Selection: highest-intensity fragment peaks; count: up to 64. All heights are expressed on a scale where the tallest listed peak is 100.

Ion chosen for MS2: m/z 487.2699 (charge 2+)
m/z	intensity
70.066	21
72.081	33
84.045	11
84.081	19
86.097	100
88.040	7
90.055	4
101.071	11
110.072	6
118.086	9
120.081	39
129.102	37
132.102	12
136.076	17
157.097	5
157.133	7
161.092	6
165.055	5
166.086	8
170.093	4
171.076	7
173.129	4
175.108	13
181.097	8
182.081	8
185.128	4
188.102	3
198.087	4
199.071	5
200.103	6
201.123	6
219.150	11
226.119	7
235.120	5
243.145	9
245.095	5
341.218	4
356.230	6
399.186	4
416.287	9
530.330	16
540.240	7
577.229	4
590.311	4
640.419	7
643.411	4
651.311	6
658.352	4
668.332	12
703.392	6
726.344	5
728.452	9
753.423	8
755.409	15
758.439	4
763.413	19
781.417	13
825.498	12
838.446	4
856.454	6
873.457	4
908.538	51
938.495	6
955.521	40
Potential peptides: {"QSDLNKLGV": 0.99}
Molecular formula: C41H72N12O15
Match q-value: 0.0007
Protein match: Paxillin (PXN, P49023)
Protein's organism: Homo sapiens
Stretches of unproven order: Q1-S2, K6-L7
Assignments: 86.097: Imm-L/I, 72.081: Imm-V, 84.081: Imm-K-NH3, 530.330: y5, 175.108: y2, 781.417: b7-H2O, 668.332: b6-H2O, 101.071: a1, 84.045: Imm-Q-NH3, 416.287: y4, 118.086: y1, 540.240: b5-H2O, 88.040: Imm-D, 856.454: b8, 356.230: internal LNK, 157.097: y2-H2O, 199.071: b2-NH3, 838.446: b8-H2O, 758.439: y7, 643.411: y6, 198.087: b2-H2O, 188.102: a2

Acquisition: The origin of the sample is Homo sapiens. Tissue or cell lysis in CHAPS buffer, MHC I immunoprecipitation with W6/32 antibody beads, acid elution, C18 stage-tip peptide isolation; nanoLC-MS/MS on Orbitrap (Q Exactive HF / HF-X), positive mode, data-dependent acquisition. Sample details: extract: MHC class I immunoprecipitated peptides. Take into account that no protease digestion was applied to these peptides.